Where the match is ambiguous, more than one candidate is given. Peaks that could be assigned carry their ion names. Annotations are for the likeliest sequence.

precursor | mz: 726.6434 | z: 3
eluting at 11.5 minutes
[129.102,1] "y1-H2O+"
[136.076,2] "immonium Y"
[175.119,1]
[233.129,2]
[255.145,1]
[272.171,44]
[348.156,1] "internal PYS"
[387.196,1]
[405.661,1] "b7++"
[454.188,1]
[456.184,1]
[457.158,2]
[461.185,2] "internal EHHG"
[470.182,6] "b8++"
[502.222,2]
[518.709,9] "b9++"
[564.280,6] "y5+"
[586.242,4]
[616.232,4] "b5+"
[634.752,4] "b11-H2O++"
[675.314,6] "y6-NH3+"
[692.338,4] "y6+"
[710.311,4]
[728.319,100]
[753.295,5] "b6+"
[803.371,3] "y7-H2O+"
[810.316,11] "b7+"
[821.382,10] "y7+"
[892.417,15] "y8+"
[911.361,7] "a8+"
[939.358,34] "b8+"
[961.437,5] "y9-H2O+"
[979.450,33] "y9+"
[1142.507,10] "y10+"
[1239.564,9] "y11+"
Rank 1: [Acetyl]-SGYEHHGEPYSAEQC[Carbamidomethyl]GTVK
Estimated probability: 0.99
Also possible: none
Modifications: acetylation on the N-terminus and carbamidomethylation on C15 | Chemical formula: C92H132N26O34S | Calculated mass: 2176.9120 Da | Precursor mass error: -1.7 ppm | Matched intensity: 53% | Backbone bonds with an ion: 10 of 18 | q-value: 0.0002 | Protein match: Aspartate/glutamate/uridylate kinase domain-containing protein (PPAR00522_LOCUS15397, A0A7S0VA30) | Measured neutral mass: 2176.908 Da | Order taken from the database: S1-H5, C15-K19

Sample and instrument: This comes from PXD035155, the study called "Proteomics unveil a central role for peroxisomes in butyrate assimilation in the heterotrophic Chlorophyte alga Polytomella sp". In terms of species, the sample is from Polytomella sp. SAG 198.80. Sample details: strain: SAG 198.80; material: cells; medium: HBP medium with butyrate (1 gC/L); time: exponential growth phase. For digestion, trypsin was used. Data were collected on Q Exactive HF.